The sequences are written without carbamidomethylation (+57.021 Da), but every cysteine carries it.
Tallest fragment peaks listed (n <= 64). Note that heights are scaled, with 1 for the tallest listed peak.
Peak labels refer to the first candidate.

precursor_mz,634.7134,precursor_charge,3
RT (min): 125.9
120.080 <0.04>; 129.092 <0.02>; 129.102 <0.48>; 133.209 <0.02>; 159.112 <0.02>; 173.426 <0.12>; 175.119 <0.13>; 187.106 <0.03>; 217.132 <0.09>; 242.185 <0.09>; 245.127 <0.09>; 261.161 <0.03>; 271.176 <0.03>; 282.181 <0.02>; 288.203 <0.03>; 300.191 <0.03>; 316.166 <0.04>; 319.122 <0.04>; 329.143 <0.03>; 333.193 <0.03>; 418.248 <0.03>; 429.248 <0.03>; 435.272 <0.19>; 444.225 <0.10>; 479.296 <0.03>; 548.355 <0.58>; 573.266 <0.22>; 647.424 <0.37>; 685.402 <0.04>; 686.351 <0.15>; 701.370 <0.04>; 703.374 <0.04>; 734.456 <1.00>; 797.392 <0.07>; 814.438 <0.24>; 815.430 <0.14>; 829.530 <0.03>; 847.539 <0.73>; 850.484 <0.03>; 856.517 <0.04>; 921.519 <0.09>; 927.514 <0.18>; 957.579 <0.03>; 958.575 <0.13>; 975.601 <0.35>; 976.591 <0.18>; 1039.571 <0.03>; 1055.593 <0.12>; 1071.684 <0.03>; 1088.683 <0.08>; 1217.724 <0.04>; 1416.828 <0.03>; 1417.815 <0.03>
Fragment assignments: {"y1+ +R": 175.119, "y2+ +L": 288.203, "y3+ +F": 435.272, "y4+ +L": 548.355, "y5+ +V": 647.424, "y6+ +S": 734.456, "y7+ +L": 847.539, "y8+ +Q": 975.601, "y9+ +L": 1088.683, "y10+ +E": 1217.724, "y12+ +AQ": 1416.828, "b2+ +LK": 242.185, "b6+": 685.402, "b7+ +E": 814.438, "b9+ +LQ": 1055.593, "y2-NH3+": 271.176, "y3-NH3+": 418.248, "y7-H2O+": 829.530, "y8-H2O+": 957.579, "y8-NH3+": 958.575, "y8-H2O++": 479.296, "int. SV-CO": 159.112, "int. SV": 187.106, "int. PF-CO": 217.132, "int. PF": 245.127, "int. LF": 261.161, "int. LSV-H2O": 282.181, "int. LSV": 300.191, "int. PFA": 316.166, "int. AQE": 329.143, "int. PFAQ": 444.225, "int. PFAQE": 573.266, "int. PFAQEL": 686.351, "imm F": 120.080}
Putative IDs:
1) LKPFAQELQLSVLFLR | 0.98
PTMs: none; Elemental formula: C91H148N22O22; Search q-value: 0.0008; Source protein: Gem-associated protein 4 (GEMIN4, P57678); Location: 902-917; Precursor neutral mass: 1901.118 Da

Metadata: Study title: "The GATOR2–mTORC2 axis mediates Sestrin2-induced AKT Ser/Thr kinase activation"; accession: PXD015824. The biological source of the sample is Homo sapiens. Conditions of this sample: strain: HepG2; material: cell lysate; extract: anti-Flag pull-down; time: 24 h after adenovirus. The digesting enzyme was trypsin. Note that the data were acquired on Orbitrap Fusion with HCD fragmentation.